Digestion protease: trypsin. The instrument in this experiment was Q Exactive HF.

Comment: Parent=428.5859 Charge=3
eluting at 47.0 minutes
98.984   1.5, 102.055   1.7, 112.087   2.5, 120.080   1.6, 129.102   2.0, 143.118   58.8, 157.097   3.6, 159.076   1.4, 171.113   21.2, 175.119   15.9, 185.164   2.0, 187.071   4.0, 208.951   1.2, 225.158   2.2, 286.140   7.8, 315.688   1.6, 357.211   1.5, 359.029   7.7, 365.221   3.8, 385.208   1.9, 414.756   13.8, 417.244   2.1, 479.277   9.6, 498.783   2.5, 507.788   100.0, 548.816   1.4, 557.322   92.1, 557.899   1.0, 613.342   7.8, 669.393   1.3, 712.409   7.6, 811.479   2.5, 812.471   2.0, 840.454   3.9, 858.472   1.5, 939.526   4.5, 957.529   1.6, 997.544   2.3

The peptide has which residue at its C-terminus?
Residue: arginine (R).

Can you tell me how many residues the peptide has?
Its length is 12 residues.

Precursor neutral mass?
First m/z − 1.00728, then × 3: 1282.736 Da.

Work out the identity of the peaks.
175.119: y1
417.244: y3
315.688: y5++
365.221: y6++
414.756: y7++
479.277: y8++
507.788: y9++
557.322: y10++
171.113: b2
613.342: y5-NH3
712.409: y6-NH3
811.479: y7-NH3
997.544: y9-NH3
498.783: y9-H2O++
143.118: a2
129.102: internal-VG-CO
157.097: internal-VG
159.076: internal-GE-CO
187.071: internal-GE
286.140: internal-VGE
385.208: internal-VGEV
102.055: imm. E
112.087: imm. R-NH3

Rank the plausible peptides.
GLVGEVVGRLER [99%]

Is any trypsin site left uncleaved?
The enzyme failed to cut after R9, giving a count of 1.

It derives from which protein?
Nucleoside diphosphate kinase (ndk, Q0RPG8), residues 18 to 29.